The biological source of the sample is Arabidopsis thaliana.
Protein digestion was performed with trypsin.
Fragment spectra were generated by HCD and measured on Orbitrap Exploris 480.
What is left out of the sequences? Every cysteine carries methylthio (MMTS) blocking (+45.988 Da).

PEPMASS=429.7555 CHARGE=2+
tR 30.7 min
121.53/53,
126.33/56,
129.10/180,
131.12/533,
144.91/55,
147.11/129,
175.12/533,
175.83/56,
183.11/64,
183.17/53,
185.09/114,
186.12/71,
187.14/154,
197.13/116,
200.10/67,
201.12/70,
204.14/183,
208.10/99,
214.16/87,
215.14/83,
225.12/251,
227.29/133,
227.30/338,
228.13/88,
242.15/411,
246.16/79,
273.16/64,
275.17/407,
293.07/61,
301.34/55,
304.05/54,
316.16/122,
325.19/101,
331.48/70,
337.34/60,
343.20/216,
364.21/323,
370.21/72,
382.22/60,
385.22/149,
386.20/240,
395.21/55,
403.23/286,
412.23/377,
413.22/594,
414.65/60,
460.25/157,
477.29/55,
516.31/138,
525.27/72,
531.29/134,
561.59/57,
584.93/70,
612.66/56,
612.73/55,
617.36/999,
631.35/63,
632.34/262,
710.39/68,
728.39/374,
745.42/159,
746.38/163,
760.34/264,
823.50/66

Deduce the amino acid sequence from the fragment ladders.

The 2+ precursor at m/z 429.7555 corresponds to a neutral mass of 857.496 Da.

From a start of water plus a proton (19.018), the y ions read from the C-terminal end:
y1 147.11: +128.09 = K
y2 204.14: +57.03 = G
y3 275.17: +71.03 = A
y4 403.23: +128.06 = Q
y5 516.31: +113.08 = L/I
y6 617.36: +101.05 = T
y7 745.42: +128.06 = Q
From the end of the y ladder to the whole peptide (MH+): 113.08 = L/I

b ions in order from the N-terminus, measured from a proton (1.007):
b2 242.15: +241.14 = possibly L/I + Q
b3 343.20: +101.05 = T

So the match is LQTIQAGK, and its mass works out to 857.497 Da. The ladders do not distinguish L from I.

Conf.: 99%
Fragment annotation: y1-18 (129.10), y1 (147.11), y2-18 (186.12), TI-28 internal (187.14), TI-18 internal (197.13), QA internal (200.10), y2 (204.14), a2 (214.16), TI internal (215.14), b2-17 (225.12), b2 (242.15), y3 (275.17), b3-18 (325.19), b3 (343.20), y7-18^2 (364.21), IQAG internal (370.21), y4-18 (385.22), y4-17 (386.20), y4 (403.23), y5 (516.31), y6 (617.36), y7-17 (728.39), y7 (745.42)